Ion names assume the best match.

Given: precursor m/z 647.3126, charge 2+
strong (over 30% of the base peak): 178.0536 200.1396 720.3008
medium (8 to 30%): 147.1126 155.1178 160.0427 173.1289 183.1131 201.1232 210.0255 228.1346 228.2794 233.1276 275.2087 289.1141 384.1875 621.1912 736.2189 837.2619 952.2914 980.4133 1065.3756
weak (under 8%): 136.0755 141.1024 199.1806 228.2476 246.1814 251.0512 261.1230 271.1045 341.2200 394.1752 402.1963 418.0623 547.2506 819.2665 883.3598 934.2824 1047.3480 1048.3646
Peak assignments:
147.1126	y1 +K
394.1752	y3 +C(cam)S
720.3008	y6 +PND
883.3598	y7 +Y
980.4133	y8 +P
547.2506	y9^2 +L
201.1232	b2 +TV
183.1131	b2-H2O
173.1289	a2
136.0755	Imm-Y
Leading candidate: TVLPYPNDC(cam)SK
Confidence: confident
Other possibilities: none close
Monoisotopic mass: 1292.6071 Da
Neutral mass: 1292.611 Da
Order not shown by the fragments: T1-V2, P6-D8, C9-S10

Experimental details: Source species: Temnothorax nylanderi. Proteins were proteolysed with trypsin. Spectra from Q Exactive HF, fragmentation method HCD.